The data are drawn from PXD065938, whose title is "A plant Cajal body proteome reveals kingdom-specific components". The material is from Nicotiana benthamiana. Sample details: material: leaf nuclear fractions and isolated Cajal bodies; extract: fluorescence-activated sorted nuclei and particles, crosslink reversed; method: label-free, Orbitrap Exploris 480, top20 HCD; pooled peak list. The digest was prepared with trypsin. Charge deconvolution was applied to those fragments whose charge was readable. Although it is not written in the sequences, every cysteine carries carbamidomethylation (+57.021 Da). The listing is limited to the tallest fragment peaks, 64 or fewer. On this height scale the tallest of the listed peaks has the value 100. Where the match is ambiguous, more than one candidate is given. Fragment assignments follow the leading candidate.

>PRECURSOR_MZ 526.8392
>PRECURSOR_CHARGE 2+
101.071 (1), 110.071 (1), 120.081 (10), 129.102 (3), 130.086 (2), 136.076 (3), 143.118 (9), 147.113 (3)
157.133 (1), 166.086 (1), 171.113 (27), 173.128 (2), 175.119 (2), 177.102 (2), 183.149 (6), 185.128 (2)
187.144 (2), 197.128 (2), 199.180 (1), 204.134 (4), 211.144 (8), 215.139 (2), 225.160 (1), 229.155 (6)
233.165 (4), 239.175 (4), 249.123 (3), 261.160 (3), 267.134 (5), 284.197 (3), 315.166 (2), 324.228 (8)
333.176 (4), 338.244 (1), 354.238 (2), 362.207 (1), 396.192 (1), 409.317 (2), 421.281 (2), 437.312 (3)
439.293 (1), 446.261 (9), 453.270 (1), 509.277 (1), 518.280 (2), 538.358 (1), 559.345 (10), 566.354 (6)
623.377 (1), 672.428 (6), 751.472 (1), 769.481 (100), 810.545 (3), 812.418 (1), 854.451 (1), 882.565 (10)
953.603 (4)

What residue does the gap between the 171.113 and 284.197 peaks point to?
Measured gap 113.084 versus residue mass 113.084: a match to leucine or isoleucine (L/I).

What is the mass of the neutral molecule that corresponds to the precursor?
Subtract 1.00728 from the m/z and multiply the result by 2: 1051.664 Da.

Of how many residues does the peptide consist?
Length: 10 residues.

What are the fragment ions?
  129.102 y1-18
  130.086 y1-17
  143.118 a2
  147.113 y1
  157.133 internal-AI-28
  171.113 b2
  183.149 internal-IP-28
  185.128 internal-AI
  204.134 y2
  211.144 internal-IP
  284.197 b3
  315.166 y3-18
  324.228 internal-IPL
  333.176 y3
  437.312 internal-IPLI
  446.261 y4
  559.345 y5
  566.354 internal-PLILE
  623.377 internal-PLILEG
  672.428 y6
  751.472 y7-18
  769.481 y7
  882.565 y8
  953.603 y9

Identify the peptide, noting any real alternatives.
- VAIPLILEGK	very strong, 99%